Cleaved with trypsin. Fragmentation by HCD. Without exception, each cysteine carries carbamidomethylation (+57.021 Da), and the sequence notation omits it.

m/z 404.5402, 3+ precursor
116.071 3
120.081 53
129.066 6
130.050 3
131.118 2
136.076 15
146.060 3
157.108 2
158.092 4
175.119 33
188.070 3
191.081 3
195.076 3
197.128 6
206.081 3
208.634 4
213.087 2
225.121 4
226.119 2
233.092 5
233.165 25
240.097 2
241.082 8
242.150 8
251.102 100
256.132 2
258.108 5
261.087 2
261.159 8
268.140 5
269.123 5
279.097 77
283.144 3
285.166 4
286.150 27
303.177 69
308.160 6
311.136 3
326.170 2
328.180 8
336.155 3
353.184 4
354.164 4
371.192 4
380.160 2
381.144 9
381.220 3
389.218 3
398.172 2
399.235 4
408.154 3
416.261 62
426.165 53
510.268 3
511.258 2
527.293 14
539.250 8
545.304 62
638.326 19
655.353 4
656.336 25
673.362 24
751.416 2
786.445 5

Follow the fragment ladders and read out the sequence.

Charge 3+ and m/z 404.5402 put the neutral mass of the precursor at 1210.599 Da.

y series (read from the C-terminus; start 19.018, water plus a proton):
y1 175.119: +156.101 = R
y2 303.177: +128.058 = Q
y3 416.261: +113.084 = L/I
y4 545.304: +129.043 = E
y5 673.362: +128.058 = Q
y6 786.445: +113.083 = L/I
Mass difference, last y ion to MH+: 425.16 = a gap (residues unknown)

b ions in order from the N-terminus, measured from a proton (1.007):
b2 279.097: +278.090 = perhaps D + Y, or F + M, or M + M(+15.99) (order unknown)
b3 426.165: +147.068 = F
b4 539.250: +113.085 = L/I

That gives [278.090]FLQELQR; these steps do not settle the rest. Each L may be isoleucine.

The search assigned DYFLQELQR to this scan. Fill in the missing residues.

DY weighs 278.090, for the gap of 278.090.
Peptide mass: 1210.598 Da (calculated).

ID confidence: 99%
Ions assigned:
251.102 → a2
279.097 → b2
303.177 → y2
416.261 → y3
545.304 → y4
426.165 → b3
120.081 → immonium F
175.119 → y1
286.150 → y2-NH3
233.165 → internal FL-CO
656.336 → y5-NH3
673.362 → y5
136.076 → immonium Y
527.293 → y4-H2O
261.159 → internal FL
242.150 → internal LQ
539.250 → b4
328.180 → y5-H2O 2+
258.108 → internal QE
786.445 → y6
285.166 → y2-H2O
399.235 → y3-NH3
353.184 → internal LQE-H2O
655.353 → y5-H2O
158.092 → y1-NH3
208.634 → y3 2+
371.192 → internal LQE
283.144 → internal YF-CO
389.218 → internal FLQ
408.154 → b3-H2O
311.136 → internal YF
511.258 → a4
157.108 → y1-H2O
398.172 → a3
240.097 → internal QE-H2O
261.087 → b2-H2O